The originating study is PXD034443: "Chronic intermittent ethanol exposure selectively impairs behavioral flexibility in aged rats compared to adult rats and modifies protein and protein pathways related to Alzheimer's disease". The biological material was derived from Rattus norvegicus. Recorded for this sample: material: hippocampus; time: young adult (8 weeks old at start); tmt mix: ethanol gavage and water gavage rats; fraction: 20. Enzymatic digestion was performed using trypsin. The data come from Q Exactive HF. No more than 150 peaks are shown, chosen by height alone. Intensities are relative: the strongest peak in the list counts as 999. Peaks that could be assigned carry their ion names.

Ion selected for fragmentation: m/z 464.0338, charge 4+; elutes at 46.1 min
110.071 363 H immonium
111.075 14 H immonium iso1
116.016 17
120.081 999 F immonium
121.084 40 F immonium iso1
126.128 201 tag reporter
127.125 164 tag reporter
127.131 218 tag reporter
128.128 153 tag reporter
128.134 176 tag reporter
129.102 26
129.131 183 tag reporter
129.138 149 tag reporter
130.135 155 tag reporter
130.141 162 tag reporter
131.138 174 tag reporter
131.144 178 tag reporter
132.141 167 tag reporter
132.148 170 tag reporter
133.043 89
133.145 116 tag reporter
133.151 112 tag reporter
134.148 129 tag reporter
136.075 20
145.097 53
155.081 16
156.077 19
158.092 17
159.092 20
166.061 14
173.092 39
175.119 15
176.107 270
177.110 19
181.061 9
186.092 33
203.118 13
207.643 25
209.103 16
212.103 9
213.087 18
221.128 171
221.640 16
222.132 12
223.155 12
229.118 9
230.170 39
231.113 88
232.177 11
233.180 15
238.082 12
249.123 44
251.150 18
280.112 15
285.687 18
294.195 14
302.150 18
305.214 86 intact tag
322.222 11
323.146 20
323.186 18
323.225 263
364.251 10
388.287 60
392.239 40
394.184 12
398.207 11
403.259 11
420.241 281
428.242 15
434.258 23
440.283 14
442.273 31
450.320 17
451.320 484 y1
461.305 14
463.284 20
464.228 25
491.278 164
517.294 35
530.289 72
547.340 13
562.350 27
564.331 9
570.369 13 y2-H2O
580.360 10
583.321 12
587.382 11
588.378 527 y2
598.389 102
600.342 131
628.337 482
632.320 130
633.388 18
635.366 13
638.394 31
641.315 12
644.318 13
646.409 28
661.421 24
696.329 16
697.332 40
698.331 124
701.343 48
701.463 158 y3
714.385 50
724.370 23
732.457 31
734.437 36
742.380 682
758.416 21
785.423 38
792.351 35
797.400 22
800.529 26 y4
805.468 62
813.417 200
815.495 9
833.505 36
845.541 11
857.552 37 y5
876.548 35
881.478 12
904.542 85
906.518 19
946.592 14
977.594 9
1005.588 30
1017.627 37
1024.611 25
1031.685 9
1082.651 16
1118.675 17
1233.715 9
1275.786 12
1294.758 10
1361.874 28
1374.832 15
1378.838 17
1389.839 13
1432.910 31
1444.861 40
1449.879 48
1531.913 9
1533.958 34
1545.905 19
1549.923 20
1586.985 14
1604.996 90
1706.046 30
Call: [+304.2071]-FTATASLGVIHK[+304.2071], 90%
Elemental formula: C73[13C]14H143N17[15N]4O22 | Theoretical neutral mass: 1852.1068 Da | Backbone bonds with an ion: 5 of 11 | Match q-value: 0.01 | Protein's organism: Rattus norvegicus | Precursor neutral mass: 1852.106 Da